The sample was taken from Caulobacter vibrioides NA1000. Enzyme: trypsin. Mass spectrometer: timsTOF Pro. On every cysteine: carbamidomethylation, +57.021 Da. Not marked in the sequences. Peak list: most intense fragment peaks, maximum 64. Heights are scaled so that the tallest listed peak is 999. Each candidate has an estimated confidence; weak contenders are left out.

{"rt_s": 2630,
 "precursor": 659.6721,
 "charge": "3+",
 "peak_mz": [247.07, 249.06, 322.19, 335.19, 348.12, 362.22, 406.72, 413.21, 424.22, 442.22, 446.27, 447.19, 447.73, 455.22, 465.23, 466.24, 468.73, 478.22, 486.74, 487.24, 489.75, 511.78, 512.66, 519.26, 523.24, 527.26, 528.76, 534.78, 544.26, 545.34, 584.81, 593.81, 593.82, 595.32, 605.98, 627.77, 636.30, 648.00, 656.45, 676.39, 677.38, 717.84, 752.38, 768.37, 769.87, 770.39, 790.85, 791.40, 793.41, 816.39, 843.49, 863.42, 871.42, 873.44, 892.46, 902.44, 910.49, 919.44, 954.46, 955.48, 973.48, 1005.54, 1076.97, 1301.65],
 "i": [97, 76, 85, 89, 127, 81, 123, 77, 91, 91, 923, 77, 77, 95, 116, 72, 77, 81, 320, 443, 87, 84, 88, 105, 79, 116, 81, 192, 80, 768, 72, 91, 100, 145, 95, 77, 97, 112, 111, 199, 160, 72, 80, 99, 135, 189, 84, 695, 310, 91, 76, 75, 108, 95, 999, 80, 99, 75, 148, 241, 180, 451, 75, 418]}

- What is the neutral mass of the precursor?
  1975.994 Da = 3 × (m/z − 1.00728).

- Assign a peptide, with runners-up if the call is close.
  KHEFLDTTLTDMVLSAR
Match probability: 0.99

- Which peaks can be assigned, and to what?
  y4 446.27; internal-TDMV 447.19; b8(2+) 486.74; internal-HEFL 527.26; b9-NH3(2+) 534.78; y5 545.34; b10-H2O(2+) 584.81; b10(2+) 593.81; y11-H2O(2+) 595.32; y6 676.39; b6-H2O 752.38; b6 770.39; y7 791.40; b7 871.42; y8 892.46; b8-H2O 954.46; y9 1005.54; b11 1301.65

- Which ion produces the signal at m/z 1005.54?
  The m/z 1005.54 peak is y9, meaning the last 9 residues (LTDMVLSAR), charge 1+.

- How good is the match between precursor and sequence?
  The deviation from the calculated m/z of 659.6752 is -4.7 ppm.

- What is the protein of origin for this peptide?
  Potassium binding protein Kbp (CCNA_02779, A0A0H3C9Z0), residues 205 to 221.